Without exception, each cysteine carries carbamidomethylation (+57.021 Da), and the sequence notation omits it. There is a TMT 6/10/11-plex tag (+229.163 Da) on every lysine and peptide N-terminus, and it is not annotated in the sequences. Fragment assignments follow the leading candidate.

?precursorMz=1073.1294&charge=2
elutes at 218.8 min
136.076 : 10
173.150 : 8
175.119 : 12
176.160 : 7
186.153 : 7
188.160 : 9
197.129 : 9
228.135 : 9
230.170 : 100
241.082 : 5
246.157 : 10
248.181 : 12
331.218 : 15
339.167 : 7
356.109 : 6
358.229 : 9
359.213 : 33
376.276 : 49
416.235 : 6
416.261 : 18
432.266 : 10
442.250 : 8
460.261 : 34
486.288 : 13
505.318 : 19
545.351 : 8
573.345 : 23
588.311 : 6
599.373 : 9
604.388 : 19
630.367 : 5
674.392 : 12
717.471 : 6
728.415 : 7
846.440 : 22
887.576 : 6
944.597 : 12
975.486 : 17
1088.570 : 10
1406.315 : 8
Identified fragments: y(1) (376.276) | y(2) (505.318) | y(3) (604.388) | y(4) (717.471) | y(6) (887.576) | y(7) (944.597) | b(1) (359.213) | b(2) (460.261) | b(3) (573.345) | b(4) (674.392) | b(6) (846.440) | b(7) (975.486) | b(8) (1088.570) | b(2)-H2O (442.250) | a(1) (331.218) | a(2) (432.266) | a(3) (545.351) | internal-LGG (228.135) | intact tag (230.170)
Top hit: ETLTGDELLGGLIVEK
Match confidence: 99%
Alternatives: -
Modifications: only the fixed ones
Matched intensity: 69%
Protein: Chaperonin GroEL, chloroplastic (groEL, Q4G3D5)
Residues whose order the peaks leave open: G5-D6, G11-L12

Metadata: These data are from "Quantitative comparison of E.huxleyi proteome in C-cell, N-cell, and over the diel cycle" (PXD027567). The sample was prepared from Emiliania huxleyi. Proteolysis was carried out with trypsin. Precursors were fragmented using HCD; instrument: Q Exactive HF.